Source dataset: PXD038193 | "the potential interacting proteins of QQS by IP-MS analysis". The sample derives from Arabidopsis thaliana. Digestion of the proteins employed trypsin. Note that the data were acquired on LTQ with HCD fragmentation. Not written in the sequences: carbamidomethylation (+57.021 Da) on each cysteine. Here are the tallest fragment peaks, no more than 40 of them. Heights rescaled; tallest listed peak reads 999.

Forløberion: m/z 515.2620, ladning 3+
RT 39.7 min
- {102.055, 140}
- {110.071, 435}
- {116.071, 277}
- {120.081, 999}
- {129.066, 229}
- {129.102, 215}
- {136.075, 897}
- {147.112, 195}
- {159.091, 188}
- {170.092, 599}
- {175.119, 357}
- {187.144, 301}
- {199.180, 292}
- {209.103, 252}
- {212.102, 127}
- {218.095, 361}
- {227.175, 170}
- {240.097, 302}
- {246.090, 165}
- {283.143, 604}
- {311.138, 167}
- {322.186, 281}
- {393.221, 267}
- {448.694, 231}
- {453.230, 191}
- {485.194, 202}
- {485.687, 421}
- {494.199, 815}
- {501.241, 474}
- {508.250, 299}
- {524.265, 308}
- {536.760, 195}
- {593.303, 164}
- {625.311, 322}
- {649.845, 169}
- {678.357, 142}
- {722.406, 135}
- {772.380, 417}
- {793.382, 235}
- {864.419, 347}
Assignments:
120.08 immonium F
501.24 y9²⁺
110.07 immonium H
218.10 a2
175.12 y1
864.42 y8
508.25 y4
322.19 y2
393.22 y3
793.38 y7
536.76 y10²⁺
649.85 y12²⁺
246.09 b2
593.30 y11²⁺
678.36 y6
Interpretation: NMLLAHADAVDAFR
Probability correct: 0.99
PTMs: none
Molecular formula: C67H106N20O20S
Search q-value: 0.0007
Measured neutral mass: 1542.764 Da
Peptide ends: one end was not made by the enzyme